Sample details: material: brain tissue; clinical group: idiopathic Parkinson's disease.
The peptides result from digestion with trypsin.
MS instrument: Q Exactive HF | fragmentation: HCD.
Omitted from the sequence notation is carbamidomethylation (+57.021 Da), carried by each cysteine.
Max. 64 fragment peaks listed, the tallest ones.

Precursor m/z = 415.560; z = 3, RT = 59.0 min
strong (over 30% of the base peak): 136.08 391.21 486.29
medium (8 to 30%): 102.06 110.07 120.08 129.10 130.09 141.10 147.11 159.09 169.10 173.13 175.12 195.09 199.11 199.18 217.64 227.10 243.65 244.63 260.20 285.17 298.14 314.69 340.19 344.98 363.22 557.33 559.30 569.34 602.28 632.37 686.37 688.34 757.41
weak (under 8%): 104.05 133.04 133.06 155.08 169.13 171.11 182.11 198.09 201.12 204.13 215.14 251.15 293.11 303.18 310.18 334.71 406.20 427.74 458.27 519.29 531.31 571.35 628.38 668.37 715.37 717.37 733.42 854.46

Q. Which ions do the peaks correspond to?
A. y1+ = 147.11 | y2+ = 260.20 | y4+ = 486.29 | y4++ = 243.65 | y5+ = 557.33 | y6+ = 686.37 | y7+ = 757.41 | y8+ = 854.46 | y8++ = 427.74 | b2+ = 195.09 | b4+ = 391.21 | b5++ = 244.63 | b6+ = 559.30 | b7+ = 688.34 | y1-H2O+ = 129.10 | y1-NH3+ = 130.09 | a4+ = 363.22 | a6+ = 531.31 | internal PA-CO = 141.10 | internal GP = 155.08 | internal PA = 169.10 | internal PE-CO = 199.11 | internal PE = 227.10 | internal PAE = 298.14 | internal PEL = 340.19 | imm(E) = 102.06 | imm(H) = 110.07

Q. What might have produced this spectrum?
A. HGPVPAEAPELK, almost certain, 99%

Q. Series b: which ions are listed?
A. b2, b4, b5, b6 and b7.